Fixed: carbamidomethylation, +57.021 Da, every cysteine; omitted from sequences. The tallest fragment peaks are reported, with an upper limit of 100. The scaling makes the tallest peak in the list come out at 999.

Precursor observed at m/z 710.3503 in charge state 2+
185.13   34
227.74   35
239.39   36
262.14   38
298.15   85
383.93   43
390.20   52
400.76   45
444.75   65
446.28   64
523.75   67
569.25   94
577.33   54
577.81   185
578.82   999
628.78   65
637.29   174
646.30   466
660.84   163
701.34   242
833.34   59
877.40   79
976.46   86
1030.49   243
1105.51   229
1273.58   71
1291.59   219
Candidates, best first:
1. KWQ(deam)VSREDQDK - 99%
Modified residues: deamidation on Q3 | Calculated mass: 1418.6790 Da | Error: +5.0 ppm | Bonds covered: 7 of 10 | Protein match: Acetyl-CoA acetyltransferase, cytosolic (ACAT2, Q9BWD1) | Residues: 170-180 | Species: Homo sapiens | Neutral mass: 1418.686 Da
Assignments:
- 646.30: y10++
- 1030.49: b8+
- 701.34: prec-H2O++
- 1105.51: y9+
- 1291.59: y10+
- 637.29: b10++
- 976.46: y8+
- 298.15: b2-NH3+
- 877.40: y7+
- 1273.58: b10+
- 628.78: b10-NH3++
- 390.20: y3+
- 262.14: y2+

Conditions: Species sampled: Homo sapiens. Experimental condition: run type: fraction series; material: cell lysate tryptic digest; method: 2D SCX-RP UHPLC-MS/MS, long gradients; fraction: SCX 100 mM salt step. Digestion protease: trypsin. The peptide ions were fragmented by HCD.